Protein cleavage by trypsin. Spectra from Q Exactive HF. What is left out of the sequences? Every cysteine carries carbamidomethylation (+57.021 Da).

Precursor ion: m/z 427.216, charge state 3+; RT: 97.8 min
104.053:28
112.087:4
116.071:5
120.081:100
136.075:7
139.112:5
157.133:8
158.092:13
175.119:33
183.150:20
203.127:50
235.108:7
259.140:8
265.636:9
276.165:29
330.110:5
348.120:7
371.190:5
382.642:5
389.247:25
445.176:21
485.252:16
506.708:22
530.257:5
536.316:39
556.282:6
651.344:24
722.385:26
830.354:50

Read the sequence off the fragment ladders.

In neutral form, the 3+ precursor at m/z 427.216 has a mass of 1278.626 Da.

y series, C-terminal residue first, counted from water plus a proton (19.018):
y1 175.119: +156.101 = R
y2 276.165: +101.046 = T
y3 389.247: +113.082 = L/I
y4 536.316: +147.069 = F
y5 651.344: +115.028 = D
y6 722.385: +71.041 = A
Delta (MH+ - last y): 557.25 = a gap that this step does not resolve

b series read N-terminus first; origin at a proton (1.007):
b 348.120: +347.113 = a gap that this step does not resolve
b 445.176: +97.056 = P

Between the cleavages of b 445.176 and y 722.385, by the precursor mass: 113.08 = L/I

Combined: [347.113 Da]PLADFLTR. These steps give only the mass of each gap. Mass does not tell L from I, so L stands for either.

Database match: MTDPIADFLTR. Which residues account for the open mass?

MTD weighs 347.115, for the gap of 347.113.
The peptide's calculated mass is 1278.628 Da.

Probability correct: 99%
Ion assignments: {"y1": 175.119, "y2": 276.165, "y3": 389.247, "y4": 536.316, "y5": 651.344, "y6": 722.385, "b3": 348.120, "b4": 445.176, "y1-NH3": 158.092, "y2-NH3": 259.140, "b3-H2O": 330.110, "Imm-M": 104.053, "Imm-R-NH3": 112.087, "Imm-F": 120.081}